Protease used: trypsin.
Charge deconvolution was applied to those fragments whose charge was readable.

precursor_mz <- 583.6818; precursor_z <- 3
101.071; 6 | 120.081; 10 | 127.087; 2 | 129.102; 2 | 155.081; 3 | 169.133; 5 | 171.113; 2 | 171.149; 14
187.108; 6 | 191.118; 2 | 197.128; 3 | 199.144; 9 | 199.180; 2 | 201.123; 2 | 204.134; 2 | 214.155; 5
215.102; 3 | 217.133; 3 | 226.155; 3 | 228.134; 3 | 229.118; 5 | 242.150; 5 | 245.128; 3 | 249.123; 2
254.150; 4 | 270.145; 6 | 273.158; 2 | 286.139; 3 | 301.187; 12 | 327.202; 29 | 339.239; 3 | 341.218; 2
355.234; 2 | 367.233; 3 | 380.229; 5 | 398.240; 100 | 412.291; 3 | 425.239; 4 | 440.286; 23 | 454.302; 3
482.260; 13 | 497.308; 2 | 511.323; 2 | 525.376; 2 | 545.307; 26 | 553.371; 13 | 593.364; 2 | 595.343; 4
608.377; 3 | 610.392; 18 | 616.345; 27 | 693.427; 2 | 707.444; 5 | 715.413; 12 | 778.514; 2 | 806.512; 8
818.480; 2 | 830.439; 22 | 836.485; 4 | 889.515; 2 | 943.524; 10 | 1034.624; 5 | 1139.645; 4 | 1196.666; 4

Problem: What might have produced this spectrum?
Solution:
- VVQIIGPVLDVAFPPGK [99%]

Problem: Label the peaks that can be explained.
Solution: 101.071 imm. Q, 120.081 imm. F, 127.087 int. GP-CO, 129.102 y1-H2O, 155.081 int. GP, 169.133 int. PV-CO, 171.113 int. IG, 171.149 a2, 187.108 y2-NH3, 197.128 int. PV, 199.144 b2, 201.123 int. LD-CO, 204.134 y2, 214.155 int. QI-CO, 215.102 int. DV, 217.133 int. FP-CO, 228.134 int. VQ, 229.118 int. LD, 242.150 int. QI, 245.128 int. FP, 254.150 int. GPV, 273.158 y5++, 286.139 int. DVA, 301.187 y3, 327.202 b3, 341.218 int. VQI, 355.234 int. QII, 367.233 int. IGPV, 380.229 y4-H2O, 398.240 y4, 412.291 a4, 425.239 int. PVLD, 440.286 b4, 454.302 int. VQII, 525.376 a5, 545.307 y5, 553.371 b5, 593.364 b6-NH3, 595.343 int. PVLDVA, 610.392 b6, 616.345 y6, 707.444 b7, 715.413 y7, 778.514 a8, 806.512 b8, 830.439 y8, 943.524 y9, 1034.624 b10, 1139.645 y11, 1196.666 y12